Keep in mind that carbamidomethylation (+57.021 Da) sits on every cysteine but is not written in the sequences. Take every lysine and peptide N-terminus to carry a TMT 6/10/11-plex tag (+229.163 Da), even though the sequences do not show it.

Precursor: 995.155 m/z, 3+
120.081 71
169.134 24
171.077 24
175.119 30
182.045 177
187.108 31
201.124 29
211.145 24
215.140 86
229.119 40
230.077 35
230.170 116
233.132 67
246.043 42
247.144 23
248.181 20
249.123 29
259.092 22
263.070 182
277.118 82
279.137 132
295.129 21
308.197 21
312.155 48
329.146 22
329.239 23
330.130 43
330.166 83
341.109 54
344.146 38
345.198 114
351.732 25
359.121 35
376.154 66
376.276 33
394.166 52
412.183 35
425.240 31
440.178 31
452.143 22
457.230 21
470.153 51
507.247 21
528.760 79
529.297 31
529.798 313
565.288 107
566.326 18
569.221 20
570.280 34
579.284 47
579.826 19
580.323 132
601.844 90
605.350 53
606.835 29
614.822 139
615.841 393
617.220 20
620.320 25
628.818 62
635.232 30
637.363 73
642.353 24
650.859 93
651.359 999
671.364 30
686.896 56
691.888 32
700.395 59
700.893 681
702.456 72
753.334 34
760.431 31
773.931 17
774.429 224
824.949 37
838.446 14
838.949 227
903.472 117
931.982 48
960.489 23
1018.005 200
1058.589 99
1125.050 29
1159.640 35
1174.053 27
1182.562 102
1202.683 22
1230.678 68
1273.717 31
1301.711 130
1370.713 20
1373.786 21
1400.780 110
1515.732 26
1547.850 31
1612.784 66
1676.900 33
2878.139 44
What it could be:
* DKPSGDTAAVFEEGGDVDDLLDM[Oxidation]I	confident, 99%
Modified residues: oxidation on M23
Monoisotopic mass: 2982.4422 Da
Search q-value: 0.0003
Protein: X-ray repair cross-complementing protein 5 (XRCC5, P13010)
Location: 709-732
Species: Homo sapiens
Stretches of unproven order: P3-D6, V17-D18, M23-I24
Ions assigned: 120.081 is imm F | 201.124 is DL-CO internal | 215.140 is y2-CH4SO+ | 229.119 is DL internal | 230.077 is GGD internal | 230.170 is whole tag | 247.144 is VF internal | 249.123 is FE-CO internal | 259.092 is EE internal | 263.070 is DM[Oxidation] internal | 277.118 is FE internal | 279.137 is y2+ | 329.146 is GGDV internal | 330.130 is DVD internal | 330.166 is y3-CH4SO+ | 344.146 is DDL internal | 345.198 is b1+ | 351.732 is b2++ | 359.121 is EGGD internal | 376.154 is y3-H2O+ | 394.166 is y3+ | 457.230 is DDLL internal | 507.247 is y4+ | 529.798 is b6++ | 580.323 is b7++ | 606.835 is b8-H2O++ | 615.841 is b8++ | 642.353 is b9-H2O++ | 651.359 is b9++ | 671.364 is y6-CH4SO+ | 691.888 is b10-H2O++ | 700.893 is b10++ | 702.456 is b2+ | 774.429 is b11++ | 838.949 is b12++ | 903.472 is b13++ | 931.982 is b14++ | 960.489 is b15++ | 1018.005 is b16++ | 1058.589 is b6+ | 1125.050 is b18++ | 1159.640 is b7+ | 1174.053 is b19-NH3++ | 1182.562 is b19++ | 1202.683 is a8+ | 1230.678 is b8+ | 1273.717 is a9+ | 1301.711 is b9+ | 1400.780 is b10+ | 1547.850 is b11+ | 1676.900 is b12+

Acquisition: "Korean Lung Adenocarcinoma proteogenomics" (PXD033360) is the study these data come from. The sample analysed here came from Homo sapiens. Sample details: material: lung tissue; clinical group: never-smoker lung adenocarcinoma without EGFR or ALK alteration; extract: tryptic peptides, high-pH reversed-phase fraction, global proteome; fraction: 11. Digestion of the proteins employed trypsin. For these measurements the instrument was Q Exactive and fragmentation was done by HCD.